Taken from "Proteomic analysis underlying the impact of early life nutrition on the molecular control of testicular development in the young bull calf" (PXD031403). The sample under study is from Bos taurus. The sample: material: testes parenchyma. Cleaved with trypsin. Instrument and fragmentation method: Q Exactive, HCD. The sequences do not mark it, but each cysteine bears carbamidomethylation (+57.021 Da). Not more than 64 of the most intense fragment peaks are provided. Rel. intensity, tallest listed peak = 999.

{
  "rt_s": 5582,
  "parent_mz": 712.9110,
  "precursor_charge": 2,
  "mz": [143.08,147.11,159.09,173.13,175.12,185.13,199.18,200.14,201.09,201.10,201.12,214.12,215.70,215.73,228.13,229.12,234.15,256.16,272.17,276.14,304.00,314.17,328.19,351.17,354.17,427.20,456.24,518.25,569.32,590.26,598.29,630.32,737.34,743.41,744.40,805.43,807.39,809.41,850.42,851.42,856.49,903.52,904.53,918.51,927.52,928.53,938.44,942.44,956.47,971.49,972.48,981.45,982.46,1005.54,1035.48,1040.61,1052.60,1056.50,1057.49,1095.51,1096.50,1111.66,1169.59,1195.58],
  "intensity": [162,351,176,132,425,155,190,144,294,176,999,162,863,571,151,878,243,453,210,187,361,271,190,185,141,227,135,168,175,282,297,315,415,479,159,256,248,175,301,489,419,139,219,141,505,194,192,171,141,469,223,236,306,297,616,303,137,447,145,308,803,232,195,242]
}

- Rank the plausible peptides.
    AELALALLQETPR	0.99

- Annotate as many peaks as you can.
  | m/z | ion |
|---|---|
| 175.12 | y1 |
| 272.17 | y2 |
| 630.32 | y5 |
| 743.41 | y6 |
| 856.49 | y7 |
| 927.52 | y8 |
| 1040.61 | y9 |
| 1111.66 | y10 |
| 201.09 | b2 |
| 314.17 | b3 |
| 569.32 | b6 |
| 1052.60 | b10 |

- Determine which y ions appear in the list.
  y1, y2, y5, y6, y7, y8, y9 and y10.

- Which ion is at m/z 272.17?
  Ion y2 is the peak at m/z 272.17: the last 2 residues (PR), charge 1+.

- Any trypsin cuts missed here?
  Zero.

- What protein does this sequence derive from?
  E3 ubiquitin-protein ligase RNF31 (RNF31, E1BMK3), residues 657 to 669.